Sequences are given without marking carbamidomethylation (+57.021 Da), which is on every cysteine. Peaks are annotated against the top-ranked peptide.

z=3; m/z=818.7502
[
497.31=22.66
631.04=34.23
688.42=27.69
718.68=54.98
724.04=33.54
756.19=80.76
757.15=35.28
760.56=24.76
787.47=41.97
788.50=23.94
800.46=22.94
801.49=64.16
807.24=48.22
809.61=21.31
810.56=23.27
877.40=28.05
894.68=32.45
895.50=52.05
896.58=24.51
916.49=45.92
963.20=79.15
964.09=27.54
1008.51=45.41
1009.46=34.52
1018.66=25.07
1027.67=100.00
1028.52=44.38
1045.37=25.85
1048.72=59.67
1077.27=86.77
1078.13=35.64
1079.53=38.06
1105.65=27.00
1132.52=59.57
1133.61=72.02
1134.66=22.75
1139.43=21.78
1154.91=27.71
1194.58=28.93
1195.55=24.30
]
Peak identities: y(7) (787.47), y(8) +E (916.49), y(9) +E (1045.37), y(10) +S (1132.52), y(11)++ +K (631.04), y(12)++ +D (688.42), y(13)++ +A (724.04), y(16)++ +EVI (894.68), y(17)++ +H (963.20), y(18)++ +E (1027.67), y(19)++ +V (1077.27), y(19)+++ (718.68), y(20)++ +I (1133.61), y(20)+++ (756.19), b(8) (895.50), b(9) +I (1008.51), b(10) +A (1079.53), b(11) +D (1194.58), b(19)++ (1048.72), b(21)++ +LV (1154.91), y(18)-H2O++ (1018.66), b(8)-H2O (877.40), y(7) M+1 (788.50), b(8) M+1 (896.58), b(9) M+1 (1009.46), b(11) M+1 (1195.55)
Candidate: STIVEHEVIADKSEEANQDLVK - very high, 99%
Formula: C104H172N28O40
Explained intensity: 73%
Source protein: SEA domain-containing protein (CGI_10026807, K1QCS2)
Protein positions: 52-73
Protein's organism: Magallana gigas
Measured neutral mass: 2453.229 Da
Residues whose order the peaks leave open: S1-T2, E7-V8, A16-D19, L20-V21

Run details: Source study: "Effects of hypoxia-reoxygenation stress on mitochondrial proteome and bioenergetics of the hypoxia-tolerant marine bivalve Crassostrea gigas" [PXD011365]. Species: Magallana gigas. Sample details: material: gill mitochondria; extract: phosphoprotein-enriched mitochondrial proteins. Peptides were produced with trypsin as the protease. Fragment ions were generated by CID. The fragment scans are low resolution (about ±0.5 m/z).